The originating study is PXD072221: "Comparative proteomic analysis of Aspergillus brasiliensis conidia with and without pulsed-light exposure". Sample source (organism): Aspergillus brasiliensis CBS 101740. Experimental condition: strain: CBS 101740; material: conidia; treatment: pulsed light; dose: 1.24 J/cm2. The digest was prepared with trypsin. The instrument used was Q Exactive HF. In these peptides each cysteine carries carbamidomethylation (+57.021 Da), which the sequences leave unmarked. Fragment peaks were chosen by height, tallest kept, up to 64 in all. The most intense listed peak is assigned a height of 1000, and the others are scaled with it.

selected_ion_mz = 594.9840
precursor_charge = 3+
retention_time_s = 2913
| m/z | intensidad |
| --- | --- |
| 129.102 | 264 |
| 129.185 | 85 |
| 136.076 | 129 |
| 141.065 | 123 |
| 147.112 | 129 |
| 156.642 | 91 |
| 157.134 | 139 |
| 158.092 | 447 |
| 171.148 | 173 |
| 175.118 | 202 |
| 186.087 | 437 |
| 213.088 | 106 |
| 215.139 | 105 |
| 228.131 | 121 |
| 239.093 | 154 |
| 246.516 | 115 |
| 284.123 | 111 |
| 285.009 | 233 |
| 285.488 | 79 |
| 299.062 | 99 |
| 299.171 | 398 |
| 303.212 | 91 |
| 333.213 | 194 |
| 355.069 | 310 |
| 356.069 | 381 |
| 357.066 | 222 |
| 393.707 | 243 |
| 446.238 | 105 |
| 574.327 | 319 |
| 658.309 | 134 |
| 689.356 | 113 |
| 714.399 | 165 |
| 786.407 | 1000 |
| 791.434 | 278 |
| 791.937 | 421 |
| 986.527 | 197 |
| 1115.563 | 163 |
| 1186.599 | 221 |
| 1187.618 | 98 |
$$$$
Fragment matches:
- 129.102: y1-H2O
- 147.112: y1
- 158.092: a2
- 186.087: b2
- 213.088: int(PD)
- 228.131: int(LN)
- 284.123: int(PDA)
- 299.171: b3
- 303.212: y2
- 393.707: y7 2+
- 574.327: y5
- 689.356: y6
- 786.407: y7
- 986.527: y9
- 1115.563: y10
- 1186.599: y11
Proposed peptide: NALNALAETVPDAAERK, confident, 99%
Molecular formula: C75H127N23O27; Calculated monoisotopic mass: 1781.9272 Da; Error: +1.7 ppm; Cleavages seen: 10 of 16; Protein match: UTP--glucose-1-phosphate uridylyltransferase (ASPBRDRAFT_59659, A0A1L9U4G0); Protein positions: 50-66; Protein's organism: Aspergillus brasiliensis; Measured neutral mass: 1781.930 Da